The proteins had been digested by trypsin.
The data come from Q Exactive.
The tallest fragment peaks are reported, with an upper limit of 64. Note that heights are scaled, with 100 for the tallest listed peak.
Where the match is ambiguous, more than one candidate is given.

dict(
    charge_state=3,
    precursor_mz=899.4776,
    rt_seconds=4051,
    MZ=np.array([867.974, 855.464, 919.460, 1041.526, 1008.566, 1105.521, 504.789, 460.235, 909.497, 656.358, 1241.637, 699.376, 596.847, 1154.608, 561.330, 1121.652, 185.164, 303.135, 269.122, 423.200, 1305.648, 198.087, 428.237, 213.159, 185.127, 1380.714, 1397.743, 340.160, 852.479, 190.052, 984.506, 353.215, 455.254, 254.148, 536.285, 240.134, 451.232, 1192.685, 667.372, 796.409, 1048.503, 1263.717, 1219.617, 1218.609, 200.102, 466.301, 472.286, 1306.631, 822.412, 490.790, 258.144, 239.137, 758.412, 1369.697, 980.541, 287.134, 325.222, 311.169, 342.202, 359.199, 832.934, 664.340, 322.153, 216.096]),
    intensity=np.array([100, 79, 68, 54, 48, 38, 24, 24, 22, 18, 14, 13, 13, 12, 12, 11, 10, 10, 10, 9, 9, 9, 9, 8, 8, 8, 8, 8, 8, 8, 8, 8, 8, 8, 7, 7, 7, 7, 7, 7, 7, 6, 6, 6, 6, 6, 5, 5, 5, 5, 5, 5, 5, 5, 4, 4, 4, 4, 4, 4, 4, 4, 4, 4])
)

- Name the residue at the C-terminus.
  That is arginine (R).

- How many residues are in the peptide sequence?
  26 residues in total.

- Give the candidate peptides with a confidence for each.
  LVEKGEPVGVIAAQSIGEPGTQLTM(ox)R
Assignment confidence: 99%

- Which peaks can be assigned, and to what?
    185.13 internal IA
  185.16 a2
  198.09 internal QS-H2O
  200.10 internal AQ
  213.16 b2
  216.10 internal QS
  240.13 internal EK-H2O
  254.15 internal PVG
  258.14 internal EK
  269.12 internal AQS-H2O
  287.13 internal AQS
  322.15 y2
  342.20 b3
  353.22 internal PVGV
  423.20 y3
  428.24 y8-CH4SO++
  451.23 y8-H2O++
  455.25 b9++
  460.24 y8++
  466.30 internal PVGVI
  472.29 y4-CH4SO
  504.79 b10++
  536.29 y4
  561.33 b11++
  596.85 b12++
  656.36 b6
  664.34 y5
  758.41 y7-CH4SO
  822.41 y7
  852.48 b8
  855.46 y8-CH4SO
  909.50 b9
  919.46 y8
  984.51 y9-CH4SO
  1008.57 b10
  1041.53 y10-CH4SO
  1048.50 y9
  1105.52 y10
  1121.65 b11
  1154.61 y11-CH4SO
  1192.69 b12
  1218.61 y11
  1219.62 y11 iso1
  1241.64 y12-CH4SO
  1263.72 b13
  1305.65 y12
  1369.70 y13-CH4SO

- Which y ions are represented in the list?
  y2, y3, y4, y5, y7, y8, y9, y10, y11 and y12.

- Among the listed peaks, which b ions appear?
  b2, b3, b6, b8, b9, b10, b11, b12 and b13.

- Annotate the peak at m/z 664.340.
  At m/z 664.340: y5, corresponding to the last 5 residues (QLTMR), charge 1+.

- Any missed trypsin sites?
  Number missed: 1, directly after K4.